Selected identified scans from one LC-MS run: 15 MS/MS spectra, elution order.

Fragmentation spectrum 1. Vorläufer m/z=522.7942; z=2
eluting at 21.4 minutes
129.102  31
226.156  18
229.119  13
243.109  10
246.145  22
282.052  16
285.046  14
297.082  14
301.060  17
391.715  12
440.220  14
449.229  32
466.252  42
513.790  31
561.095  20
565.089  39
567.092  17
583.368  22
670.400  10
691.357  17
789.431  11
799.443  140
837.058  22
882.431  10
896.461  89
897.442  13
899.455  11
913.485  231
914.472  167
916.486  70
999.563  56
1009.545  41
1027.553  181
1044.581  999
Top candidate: KQRVASENL
Assignment confidence: 0.99
Protein: Nuclear mitotic apparatus protein 1 (NUMA1, Q14980) | Species: Homo sapiens
Fragment assignments: 1044.581 p, 913.485 b8, 799.443 b7, 896.461 b8-NH3, 916.486 y8, 513.790 p-H2O²⁺, 583.368 b5, 246.145 y2, 229.119 y2-NH3, 391.715 b7-NH3²⁺, 899.455 y8-NH3, 670.400 b6

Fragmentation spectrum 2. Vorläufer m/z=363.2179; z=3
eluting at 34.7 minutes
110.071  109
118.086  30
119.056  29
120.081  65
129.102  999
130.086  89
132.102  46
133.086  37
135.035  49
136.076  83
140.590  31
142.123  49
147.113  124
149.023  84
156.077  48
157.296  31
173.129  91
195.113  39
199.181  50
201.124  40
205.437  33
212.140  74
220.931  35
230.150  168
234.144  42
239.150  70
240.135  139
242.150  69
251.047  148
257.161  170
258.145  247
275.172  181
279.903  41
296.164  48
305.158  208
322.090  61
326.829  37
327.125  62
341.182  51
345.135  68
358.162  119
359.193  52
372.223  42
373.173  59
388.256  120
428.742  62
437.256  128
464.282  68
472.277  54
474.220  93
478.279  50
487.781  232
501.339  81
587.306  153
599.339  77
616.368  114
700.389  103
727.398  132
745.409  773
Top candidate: ITKEDLIQK
Assignment confidence: 0.99
Protein: Ubiquitin carboxyl-terminal hydrolase 33 (USP33, Q8TEY7) | Species: Homo sapiens
Fragment assignments: 129.102 y1-H2O, 745.409 y6, 258.145 y2-NH3, 487.781 y8²⁺, 275.172 y2, 257.161 y2-H2O, 230.150 internal TK, 587.306 b5, 727.398 y6-H2O, 437.256 y7²⁺, 147.113 y1, 388.256 y3, 358.162 internal EDL, 616.368 y5, 700.389 b6, 474.220 internal TKED, 130.086 y1-NH3, 501.339 y4, 599.339 y5-NH3, 212.140 internal TK-H2O, 242.150 internal IQ, 428.742 y7-NH3²⁺, 373.173 internal KED, 472.277 b4, 359.193 internal TKE, 341.182 internal TKE-H2O

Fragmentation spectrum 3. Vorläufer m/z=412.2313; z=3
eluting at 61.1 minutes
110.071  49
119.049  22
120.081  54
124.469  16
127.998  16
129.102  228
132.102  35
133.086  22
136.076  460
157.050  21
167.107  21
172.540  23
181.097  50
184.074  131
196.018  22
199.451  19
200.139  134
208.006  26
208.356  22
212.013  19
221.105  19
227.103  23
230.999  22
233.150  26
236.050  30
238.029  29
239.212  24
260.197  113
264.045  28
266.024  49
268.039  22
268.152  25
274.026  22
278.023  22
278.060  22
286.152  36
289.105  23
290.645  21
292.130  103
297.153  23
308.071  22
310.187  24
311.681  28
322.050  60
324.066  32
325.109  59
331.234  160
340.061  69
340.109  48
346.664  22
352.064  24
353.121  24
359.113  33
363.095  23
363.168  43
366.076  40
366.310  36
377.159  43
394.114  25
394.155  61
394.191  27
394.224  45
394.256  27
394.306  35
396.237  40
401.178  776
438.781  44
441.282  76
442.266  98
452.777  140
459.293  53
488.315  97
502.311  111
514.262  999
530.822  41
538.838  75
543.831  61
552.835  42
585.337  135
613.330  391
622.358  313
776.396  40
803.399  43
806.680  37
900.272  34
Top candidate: REDLVYQAKL
Assignment confidence: 0.99
Protein: 14-3-3 protein epsilon (YWHAE, P62258) | Species: Homo sapiens
Fragment assignments: 514.262 b4, 401.178 b3, 136.076 Imm-Y, 613.330 b5, 622.358 y5, 331.234 y3, 585.337 a5, 200.139 internal AK, 260.197 y2, 292.130 internal YQ, 442.266 y4-NH3, 441.282 y4-H2O, 459.293 y4, 363.168 internal YQA, 776.396 b6, 286.152 b2, 132.102 y1, 311.681 y5²⁺

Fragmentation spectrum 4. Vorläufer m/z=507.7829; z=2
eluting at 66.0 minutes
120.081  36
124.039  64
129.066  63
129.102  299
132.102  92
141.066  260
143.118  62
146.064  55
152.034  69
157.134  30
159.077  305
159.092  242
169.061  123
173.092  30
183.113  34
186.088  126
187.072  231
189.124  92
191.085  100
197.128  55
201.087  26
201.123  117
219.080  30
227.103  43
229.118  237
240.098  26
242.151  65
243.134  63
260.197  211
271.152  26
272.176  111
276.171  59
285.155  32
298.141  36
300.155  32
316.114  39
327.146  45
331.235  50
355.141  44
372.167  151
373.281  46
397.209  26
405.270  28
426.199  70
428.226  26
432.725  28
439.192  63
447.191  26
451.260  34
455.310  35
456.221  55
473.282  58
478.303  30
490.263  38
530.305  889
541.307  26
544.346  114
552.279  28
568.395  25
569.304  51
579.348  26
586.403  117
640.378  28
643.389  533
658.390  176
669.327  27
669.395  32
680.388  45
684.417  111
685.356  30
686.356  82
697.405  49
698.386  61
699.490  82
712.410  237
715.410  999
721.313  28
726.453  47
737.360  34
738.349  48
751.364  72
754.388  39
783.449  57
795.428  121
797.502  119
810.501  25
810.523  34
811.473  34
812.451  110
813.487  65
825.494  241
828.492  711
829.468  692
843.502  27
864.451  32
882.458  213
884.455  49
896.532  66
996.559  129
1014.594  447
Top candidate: GELGNGNIKL
Assignment confidence: 0.99
Protein: Proliferating cell nuclear antigen (PCNA, P12004) | Species: Homo sapiens
Fragment assignments: 715.410 y7, 828.492 y8, 159.077 a2, 187.072 b2, 260.197 y2, 658.390 y6, 169.061 b2-H2O, 544.346 y5, 132.102 y1, 698.386 y7-NH3, 738.349 b8-NH3, 373.281 y3, 811.473 y8-NH3, 737.360 b8-H2O, 300.155 b3, 285.155 internal LGN
Likely interfering peptide: MSDTTFKAL/2 at m/z 507.25, with 219.080 b2, 331.235 y3, 478.303 y4, 579.348 y5, 795.428 y7, 882.458 y8

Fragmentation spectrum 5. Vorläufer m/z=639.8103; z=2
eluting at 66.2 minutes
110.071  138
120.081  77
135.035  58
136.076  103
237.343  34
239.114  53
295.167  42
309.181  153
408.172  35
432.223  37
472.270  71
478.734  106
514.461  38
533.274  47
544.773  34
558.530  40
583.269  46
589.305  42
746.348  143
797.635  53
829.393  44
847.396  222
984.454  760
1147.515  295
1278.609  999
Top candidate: REPFTDTHYL
Assignment confidence: 0.90
Protein: Beta-1,3-galactosyl-O-glycosyl-glycoprotein beta-1,6-N-acetylglucosaminyltransferase 3 (GCNT3, O95395) | Species: Homo sapiens
Fragment assignments: 1278.609 p, 984.454 b8, 1147.515 b9, 847.396 b7, 746.348 b6, 110.071 Imm-H, 136.076 Imm-Y, 120.081 Imm-F, 239.114 internal TH, 533.274 y4, 829.393 b7-H2O, 295.167 y2, 432.223 y3

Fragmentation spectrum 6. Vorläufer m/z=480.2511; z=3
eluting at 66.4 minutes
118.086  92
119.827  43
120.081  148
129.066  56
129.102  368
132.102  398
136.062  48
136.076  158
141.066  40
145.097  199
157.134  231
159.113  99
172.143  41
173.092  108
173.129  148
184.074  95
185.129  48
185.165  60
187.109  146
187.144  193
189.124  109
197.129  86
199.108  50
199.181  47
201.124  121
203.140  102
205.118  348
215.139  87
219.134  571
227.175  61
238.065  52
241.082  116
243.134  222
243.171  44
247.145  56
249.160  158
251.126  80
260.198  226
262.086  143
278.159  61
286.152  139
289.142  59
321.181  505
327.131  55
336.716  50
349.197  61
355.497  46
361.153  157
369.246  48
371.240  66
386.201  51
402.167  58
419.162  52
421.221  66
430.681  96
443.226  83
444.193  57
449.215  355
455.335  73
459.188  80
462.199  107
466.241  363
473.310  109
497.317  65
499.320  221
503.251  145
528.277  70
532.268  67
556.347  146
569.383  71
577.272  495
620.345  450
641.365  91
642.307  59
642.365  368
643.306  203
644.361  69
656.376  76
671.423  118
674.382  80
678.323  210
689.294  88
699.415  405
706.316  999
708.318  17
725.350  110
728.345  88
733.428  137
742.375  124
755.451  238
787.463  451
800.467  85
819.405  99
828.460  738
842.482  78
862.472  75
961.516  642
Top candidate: REYQELM(+15.99)NVKL
Assignment confidence: 0.99
Protein: Keratin, type II cytoskeletal 8 (KRT8, P05787) | Species: Homo sapiens
Fragment assignments: 706.316 b5, 577.272 b4, 620.345 y5, 132.102 y1, 449.215 b3, 260.198 y2, 678.323 a5, 136.076 Imm-Y, 361.153 internal M(+15.99)NV, 556.347 y5-CH4SO, 286.152 b2, 733.428 y6, 473.310 y4, 819.405 b6, 689.294 b5-NH3, 862.472 y7, 421.221 a3, 289.142 b4²⁺, 243.171 y2-NH3

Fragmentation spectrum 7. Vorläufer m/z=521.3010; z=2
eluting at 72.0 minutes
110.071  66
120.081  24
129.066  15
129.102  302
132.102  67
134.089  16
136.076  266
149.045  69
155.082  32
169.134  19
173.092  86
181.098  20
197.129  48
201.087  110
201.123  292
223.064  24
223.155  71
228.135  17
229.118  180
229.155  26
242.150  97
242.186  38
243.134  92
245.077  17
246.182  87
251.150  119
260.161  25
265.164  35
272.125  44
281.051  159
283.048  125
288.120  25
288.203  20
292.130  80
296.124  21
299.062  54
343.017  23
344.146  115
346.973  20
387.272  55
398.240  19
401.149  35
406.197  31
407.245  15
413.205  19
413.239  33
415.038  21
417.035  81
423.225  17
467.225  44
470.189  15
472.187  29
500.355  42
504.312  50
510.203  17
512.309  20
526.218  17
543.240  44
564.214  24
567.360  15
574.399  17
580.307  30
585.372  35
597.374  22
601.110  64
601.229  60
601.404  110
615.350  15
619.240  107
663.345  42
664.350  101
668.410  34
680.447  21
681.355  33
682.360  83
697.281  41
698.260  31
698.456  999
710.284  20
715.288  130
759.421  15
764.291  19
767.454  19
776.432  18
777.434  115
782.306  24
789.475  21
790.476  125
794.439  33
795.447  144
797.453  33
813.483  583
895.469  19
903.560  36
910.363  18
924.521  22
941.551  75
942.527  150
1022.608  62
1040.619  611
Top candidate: VEDPTIVRI
Assignment confidence: 0.99
Protein: Plexin-A4 (PLXNA4, Q9HCM2) | Species: Homo sapiens
Fragment assignments: 698.456 y6, 813.483 y7, 201.123 a2, 229.118 b2, 942.527 y8, 344.146 b3, 601.404 y5, 132.102 y1, 387.272 y3, 500.355 y4, 924.521 y8-H2O, 680.447 y6-H2O, 288.203 y2, 398.240 y7-H2O²⁺, 567.360 internal PTIVR, 407.245 y7²⁺
Likely interfering peptide: HLTDITLKV/2 at m/z 520.31, with 246.182 y2, 251.150 b2, 467.225 b4, 580.307 b5, 681.355 b6, 789.475 y7, 794.439 b7

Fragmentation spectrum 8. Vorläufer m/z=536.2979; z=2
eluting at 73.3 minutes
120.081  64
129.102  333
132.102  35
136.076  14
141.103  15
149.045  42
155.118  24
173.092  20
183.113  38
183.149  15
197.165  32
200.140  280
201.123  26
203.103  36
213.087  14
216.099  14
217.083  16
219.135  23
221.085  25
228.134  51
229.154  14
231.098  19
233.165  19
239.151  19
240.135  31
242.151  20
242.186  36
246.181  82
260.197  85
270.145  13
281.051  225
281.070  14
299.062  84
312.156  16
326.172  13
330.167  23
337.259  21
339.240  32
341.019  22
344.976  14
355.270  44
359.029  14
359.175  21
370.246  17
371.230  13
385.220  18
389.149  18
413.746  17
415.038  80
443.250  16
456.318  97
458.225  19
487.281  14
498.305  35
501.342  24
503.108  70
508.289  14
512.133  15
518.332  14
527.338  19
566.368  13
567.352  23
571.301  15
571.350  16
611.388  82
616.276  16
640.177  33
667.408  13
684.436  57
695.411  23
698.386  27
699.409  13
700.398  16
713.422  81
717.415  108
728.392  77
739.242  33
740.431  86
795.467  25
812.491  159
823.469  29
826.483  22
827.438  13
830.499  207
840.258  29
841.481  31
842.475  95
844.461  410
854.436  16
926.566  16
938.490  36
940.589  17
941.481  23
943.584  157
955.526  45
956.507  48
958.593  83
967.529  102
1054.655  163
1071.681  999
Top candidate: NLMEQPIKV
Assignment confidence: 0.98
Protein: Junction plakoglobin (JUP, P14923) | Species: Homo sapiens
Fragment assignments: 844.461 y7, 200.140 a2, 456.318 y4, 246.181 y2, 713.422 y6, 228.134 b2, 695.411 y6-H2O, 567.352 y5-NH3, 359.175 b3, 616.276 b5, 229.154 y2-NH3, 827.438 y7-NH3
Likely interfering peptide: KLISELQKL/2 at m/z 536.34, with 132.102 y1, 242.186 b2, 260.197 y2, 355.270 b3, 501.342 y4, 571.350 b5, 717.415 y6, 812.491 b7, 830.499 y7, 940.589 b8, 943.584 y8

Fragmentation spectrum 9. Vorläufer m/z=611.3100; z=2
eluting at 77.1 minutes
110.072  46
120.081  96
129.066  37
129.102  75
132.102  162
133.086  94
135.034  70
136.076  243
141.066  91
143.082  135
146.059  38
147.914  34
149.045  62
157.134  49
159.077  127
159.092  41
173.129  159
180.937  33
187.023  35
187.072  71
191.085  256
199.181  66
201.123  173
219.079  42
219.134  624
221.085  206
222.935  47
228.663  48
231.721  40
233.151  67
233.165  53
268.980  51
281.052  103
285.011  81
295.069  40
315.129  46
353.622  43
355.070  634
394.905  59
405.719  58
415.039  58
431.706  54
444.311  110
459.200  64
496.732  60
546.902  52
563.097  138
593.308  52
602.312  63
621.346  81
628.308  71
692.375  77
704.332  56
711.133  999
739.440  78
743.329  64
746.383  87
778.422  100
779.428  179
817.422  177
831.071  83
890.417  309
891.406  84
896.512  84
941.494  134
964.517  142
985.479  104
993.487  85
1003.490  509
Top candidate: GEAGQGKDFISL
Assignment confidence: 0.99
Protein: Basement membrane-specific heparan sulfate proteoglycan core protein (HSPG2, P98160) | Species: Homo sapiens
Fragment assignments: 219.134 y2, 1003.490 b10, 890.417 b9, 779.428 y7, 201.123 y2-H2O, 132.102 y1, 964.517 y9, 159.077 a2, 985.479 b10-H2O, 120.081 Imm-F, 187.072 b2, 628.308 b7, 743.329 b8, 602.312 p-H2O²⁺, 315.129 b4

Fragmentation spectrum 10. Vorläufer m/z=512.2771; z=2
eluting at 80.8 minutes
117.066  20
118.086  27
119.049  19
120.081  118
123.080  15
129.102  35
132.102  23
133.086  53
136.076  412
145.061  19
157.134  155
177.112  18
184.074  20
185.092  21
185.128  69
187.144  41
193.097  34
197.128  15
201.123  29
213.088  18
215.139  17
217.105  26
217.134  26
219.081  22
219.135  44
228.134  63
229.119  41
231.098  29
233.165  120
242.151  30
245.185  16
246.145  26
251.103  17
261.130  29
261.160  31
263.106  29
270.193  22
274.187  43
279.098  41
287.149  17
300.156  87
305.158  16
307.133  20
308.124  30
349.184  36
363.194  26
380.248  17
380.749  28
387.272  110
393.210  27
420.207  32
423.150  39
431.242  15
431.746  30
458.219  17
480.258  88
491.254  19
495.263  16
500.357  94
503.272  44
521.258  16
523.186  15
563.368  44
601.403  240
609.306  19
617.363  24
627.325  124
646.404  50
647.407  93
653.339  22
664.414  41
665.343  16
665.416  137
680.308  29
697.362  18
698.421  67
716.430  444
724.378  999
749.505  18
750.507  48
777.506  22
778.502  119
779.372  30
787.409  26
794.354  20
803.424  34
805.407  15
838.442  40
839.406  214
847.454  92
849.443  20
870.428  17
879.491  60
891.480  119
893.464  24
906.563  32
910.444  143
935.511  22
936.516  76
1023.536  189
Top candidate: SGYDTILRV
Assignment confidence: 0.99
Protein: Guanylate cyclase soluble subunit beta-1 (GUCY1B1, Q02153) | Species: Homo sapiens
Fragment assignments: 716.430 y6, 136.076 Imm-Y, 601.403 y5, 387.272 y3, 500.357 y4, 936.516 y8, 698.421 y6-H2O, 879.491 y7, 503.272 p-H2O²⁺, 274.187 y2, 423.150 b4, 308.124 b3, 118.086 y1, 117.066 a2, 145.061 b2, 431.242 y7-H2O²⁺

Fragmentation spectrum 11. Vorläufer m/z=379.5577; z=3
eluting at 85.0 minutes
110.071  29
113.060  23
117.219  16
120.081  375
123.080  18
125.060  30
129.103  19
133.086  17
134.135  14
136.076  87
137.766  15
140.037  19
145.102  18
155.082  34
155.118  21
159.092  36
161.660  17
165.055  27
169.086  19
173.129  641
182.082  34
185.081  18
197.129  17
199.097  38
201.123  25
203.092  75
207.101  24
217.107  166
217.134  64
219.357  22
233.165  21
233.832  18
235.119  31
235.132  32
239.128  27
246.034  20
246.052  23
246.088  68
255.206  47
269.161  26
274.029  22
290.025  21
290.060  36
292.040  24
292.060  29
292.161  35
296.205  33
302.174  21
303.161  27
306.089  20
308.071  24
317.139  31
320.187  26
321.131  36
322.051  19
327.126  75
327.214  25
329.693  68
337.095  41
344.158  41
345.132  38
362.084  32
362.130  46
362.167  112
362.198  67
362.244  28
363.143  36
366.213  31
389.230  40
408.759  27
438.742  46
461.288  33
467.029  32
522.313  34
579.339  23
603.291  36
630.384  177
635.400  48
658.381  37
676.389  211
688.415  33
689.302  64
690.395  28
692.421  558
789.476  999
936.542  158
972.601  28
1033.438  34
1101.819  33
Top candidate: SIFPGIRPHL
Assignment confidence: 0.99
Protein: 2-acylglycerol O-acyltransferase 2 (MOGAT2, Q3SYC2) | Species: Homo sapiens
Fragment assignments: 789.476 y7, 173.129 a2, 692.421 y6, 120.081 Imm-F, 936.542 y8, 635.400 y5, 658.381 internal PGIRPH, 155.082 internal PG, 522.313 y4, 366.213 y3, 235.119 internal PH, 110.071 Imm-H, 269.161 y2, 201.123 b2, 327.214 internal GIR

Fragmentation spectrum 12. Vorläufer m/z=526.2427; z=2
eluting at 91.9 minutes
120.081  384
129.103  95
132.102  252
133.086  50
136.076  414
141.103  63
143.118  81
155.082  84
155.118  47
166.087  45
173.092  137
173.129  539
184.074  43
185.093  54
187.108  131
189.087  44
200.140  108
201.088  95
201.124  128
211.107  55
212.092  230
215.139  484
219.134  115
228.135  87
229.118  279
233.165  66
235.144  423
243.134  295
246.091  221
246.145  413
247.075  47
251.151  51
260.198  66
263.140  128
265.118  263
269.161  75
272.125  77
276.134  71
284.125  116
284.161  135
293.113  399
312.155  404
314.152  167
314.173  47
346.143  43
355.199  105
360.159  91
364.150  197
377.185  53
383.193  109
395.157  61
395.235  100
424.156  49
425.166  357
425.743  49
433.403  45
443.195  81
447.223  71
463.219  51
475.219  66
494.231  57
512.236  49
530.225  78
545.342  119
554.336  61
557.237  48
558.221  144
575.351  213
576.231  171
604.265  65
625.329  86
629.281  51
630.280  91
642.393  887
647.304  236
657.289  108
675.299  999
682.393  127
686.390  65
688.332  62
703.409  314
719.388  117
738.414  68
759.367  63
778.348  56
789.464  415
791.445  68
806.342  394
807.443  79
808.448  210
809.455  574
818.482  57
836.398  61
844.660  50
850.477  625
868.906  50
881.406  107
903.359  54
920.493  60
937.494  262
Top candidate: YEAPDVMNL
Assignment confidence: 0.99
Protein: Nucleoporin SEH1 (SEH1L, Q96EE3) | Species: Homo sapiens
Fragment assignments: 675.299 b6, 136.076 Imm-Y, 246.145 y2, 312.155 internal PDV, 293.113 b2, 806.342 b7, 229.118 y2-NH3, 265.118 a2, 132.102 y1, 647.304 a6, 364.150 b3, 576.231 b5, 558.221 b5-H2O, 284.125 internal APD, 383.193 internal APDV, 657.289 b6-H2O, 360.159 y3-NH3, 228.135 y2-H2O, 443.195 b4-H2O, 759.367 y7, 688.332 y6, 778.348 a7, 903.359 b8-NH3, 377.185 y3, 557.237 internal PDVMN, 346.143 b3-H2O

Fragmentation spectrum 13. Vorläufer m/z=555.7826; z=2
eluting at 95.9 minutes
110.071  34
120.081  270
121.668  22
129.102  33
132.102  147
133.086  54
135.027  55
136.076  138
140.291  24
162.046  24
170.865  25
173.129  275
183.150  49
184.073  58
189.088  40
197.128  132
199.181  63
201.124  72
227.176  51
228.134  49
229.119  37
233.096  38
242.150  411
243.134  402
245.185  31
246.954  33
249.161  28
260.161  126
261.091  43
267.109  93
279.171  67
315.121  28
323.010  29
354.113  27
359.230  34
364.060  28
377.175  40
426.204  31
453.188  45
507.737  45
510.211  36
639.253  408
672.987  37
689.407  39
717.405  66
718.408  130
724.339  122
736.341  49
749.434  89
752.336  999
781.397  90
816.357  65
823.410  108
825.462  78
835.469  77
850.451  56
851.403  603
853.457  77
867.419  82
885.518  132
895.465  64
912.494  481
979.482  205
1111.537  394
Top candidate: HEWGELVQL
Assignment confidence: 0.99
Protein: Transcription elongation factor SPT5 (SUPT5H, O00267) | Species: Homo sapiens
Fragment assignments: 752.336 b6, 851.403 b7, 242.150 y2-H2O, 639.253 b5, 243.134 y2-NH3, 132.102 y1, 260.161 y2, 724.339 a6, 823.410 a7, 267.109 b2, 228.134 internal VQ, 453.188 b3, 510.211 b4, 110.071 Imm-H, 359.230 y3, 426.204 b7²⁺

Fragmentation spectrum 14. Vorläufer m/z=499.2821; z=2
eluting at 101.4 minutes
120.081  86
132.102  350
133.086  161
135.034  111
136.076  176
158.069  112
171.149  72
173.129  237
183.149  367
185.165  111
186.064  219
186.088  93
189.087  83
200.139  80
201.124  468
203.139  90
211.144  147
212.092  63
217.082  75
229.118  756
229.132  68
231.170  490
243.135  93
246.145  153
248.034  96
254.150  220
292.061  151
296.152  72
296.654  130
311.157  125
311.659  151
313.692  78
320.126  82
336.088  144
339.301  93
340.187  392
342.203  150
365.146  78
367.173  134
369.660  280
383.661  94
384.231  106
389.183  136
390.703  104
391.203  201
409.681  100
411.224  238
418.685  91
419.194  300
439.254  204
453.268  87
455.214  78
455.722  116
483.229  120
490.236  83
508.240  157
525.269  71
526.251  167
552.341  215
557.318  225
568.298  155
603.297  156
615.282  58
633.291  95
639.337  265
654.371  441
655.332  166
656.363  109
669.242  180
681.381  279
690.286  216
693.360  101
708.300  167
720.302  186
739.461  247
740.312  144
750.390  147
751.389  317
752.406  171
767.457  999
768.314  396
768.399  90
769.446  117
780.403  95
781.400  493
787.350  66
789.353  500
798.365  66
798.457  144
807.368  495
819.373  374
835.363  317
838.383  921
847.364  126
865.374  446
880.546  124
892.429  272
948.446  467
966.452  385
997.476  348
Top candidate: VELPIEANL
Assignment confidence: 0.99
Protein: Heat shock protein 105 kDa (HSPH1, Q92598) | Species: Homo sapiens
Fragment assignments: 229.118 b2, 201.124 a2, 132.102 y1, 681.381 b6, 639.337 y6-NH3, 552.341 b5, 439.254 b4, 246.145 y2, 342.203 b3, 769.446 y7, 656.363 y6

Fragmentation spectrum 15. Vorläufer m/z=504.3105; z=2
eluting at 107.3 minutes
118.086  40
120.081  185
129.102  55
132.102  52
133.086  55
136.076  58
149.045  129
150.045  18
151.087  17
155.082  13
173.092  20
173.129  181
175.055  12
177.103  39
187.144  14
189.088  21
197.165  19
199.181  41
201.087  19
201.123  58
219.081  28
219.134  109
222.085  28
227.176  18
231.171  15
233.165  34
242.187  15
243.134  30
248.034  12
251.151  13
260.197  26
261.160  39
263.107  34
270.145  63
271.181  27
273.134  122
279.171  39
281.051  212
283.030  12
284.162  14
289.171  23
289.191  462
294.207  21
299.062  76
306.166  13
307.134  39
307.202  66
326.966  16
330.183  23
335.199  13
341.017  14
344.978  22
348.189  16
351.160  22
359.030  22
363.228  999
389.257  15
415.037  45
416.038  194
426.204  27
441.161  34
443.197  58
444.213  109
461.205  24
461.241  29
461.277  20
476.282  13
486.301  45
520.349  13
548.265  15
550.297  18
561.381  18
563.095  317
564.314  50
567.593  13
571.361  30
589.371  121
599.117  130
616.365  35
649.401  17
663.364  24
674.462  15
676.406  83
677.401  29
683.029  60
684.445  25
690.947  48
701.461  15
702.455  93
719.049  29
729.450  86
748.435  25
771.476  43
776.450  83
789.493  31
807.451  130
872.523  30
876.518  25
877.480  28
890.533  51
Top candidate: KLFSILSTV
Assignment confidence: 0.90
Protein: Dynein axonemal assembly factor 5 (DNAAF5, Q86Y56) | Species: Homo sapiens
Fragment assignments: 120.081 Imm-F, 589.371 b5, 219.134 y2, 702.455 b6, 201.123 y2-H2O, 890.533 b8, 771.476 b7-H2O, 118.086 y1, 789.493 b7, 872.523 b8-H2O, 571.361 b5-H2O, 684.445 b6-H2O, 674.462 a6, 242.187 b2, 389.257 b3, 476.282 b4, 306.166 y3

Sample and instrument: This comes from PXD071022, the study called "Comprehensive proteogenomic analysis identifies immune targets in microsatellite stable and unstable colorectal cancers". Taxon: Homo sapiens. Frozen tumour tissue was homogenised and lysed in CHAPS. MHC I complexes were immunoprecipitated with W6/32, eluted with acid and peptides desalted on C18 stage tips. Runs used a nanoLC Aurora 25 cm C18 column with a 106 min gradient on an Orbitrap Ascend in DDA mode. The sample: material: primary tumor tissue (colon); clinical group: colorectal adenocarcinoma; extract: HLA class I peptides (W6/32 immunoprecipitation). Enzyme field: none; sample not digested. Data acquired on Orbitrap Ascend.